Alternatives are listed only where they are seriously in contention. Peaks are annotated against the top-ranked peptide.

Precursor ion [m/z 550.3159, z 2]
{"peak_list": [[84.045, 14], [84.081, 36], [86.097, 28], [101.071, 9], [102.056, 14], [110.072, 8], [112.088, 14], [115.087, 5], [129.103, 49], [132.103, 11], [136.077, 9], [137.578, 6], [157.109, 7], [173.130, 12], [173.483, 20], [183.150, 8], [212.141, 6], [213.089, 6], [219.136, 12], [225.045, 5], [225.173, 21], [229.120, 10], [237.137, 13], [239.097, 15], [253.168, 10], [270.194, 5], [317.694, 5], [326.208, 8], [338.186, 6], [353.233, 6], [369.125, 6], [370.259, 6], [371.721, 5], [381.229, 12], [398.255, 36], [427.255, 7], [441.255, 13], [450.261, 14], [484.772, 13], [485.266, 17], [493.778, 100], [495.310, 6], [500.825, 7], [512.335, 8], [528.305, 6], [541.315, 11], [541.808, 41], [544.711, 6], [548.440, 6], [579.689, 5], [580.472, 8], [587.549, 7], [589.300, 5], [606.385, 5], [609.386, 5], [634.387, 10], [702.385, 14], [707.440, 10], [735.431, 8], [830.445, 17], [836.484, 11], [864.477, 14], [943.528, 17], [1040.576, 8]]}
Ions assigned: 132.103 = y1+, 219.136 = y2+, 702.385 = y6+, 830.445 = y7+, 943.528 = y8+, 270.194 = b2+, 398.255 = b3+, 495.310 = b4+, 326.208 = b5++, 441.255 = b7++, 484.772 = b8++, 253.168 = b2-NH3+, 381.229 = b3-NH3+, 634.387 = b5-NH3+, 317.694 = b5-NH3++, 735.431 = b6-NH3+, 864.477 = b7-NH3+, 370.259 = a3+, 541.315 = precursor-H2O++, 541.808 = precursor-NH3++, 84.045 = imm(E-H2O), 86.097 = imm(L/I), 101.071 = imm(Q), 102.056 = imm(E), 112.088 = imm(R-NH3)
First choice: RLQPRTESL
Assignment confidence: 99%
Elemental formula: C46H82N16O15
Calculated monoisotopic mass: 1098.6146 Da
Share of listed intensity explained: 41%
Bonds covered: 7 of 8
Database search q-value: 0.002
Protein's organism: Homo sapiens
Stretches of unproven order: T6-E7

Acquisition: The sample was obtained from Homo sapiens. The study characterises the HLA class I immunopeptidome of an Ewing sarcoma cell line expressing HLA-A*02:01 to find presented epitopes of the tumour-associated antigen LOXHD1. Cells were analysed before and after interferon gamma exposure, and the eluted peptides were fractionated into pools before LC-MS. Experimental condition: run type: fraction series; strain: SK-N-MC expressing HLA-A*02:01; material: cells; health: Ewing sarcoma; treatment: interferon gamma; dose: 100 IU/mL; time: 24 h; extract: HLA class I peptides (bb7.2 immunoprecipitation); fraction: 3. No enzymatic digestion preceded the measurement of these peptides. Acquisition details: instrument Orbitrap Fusion, fragmentation HCD.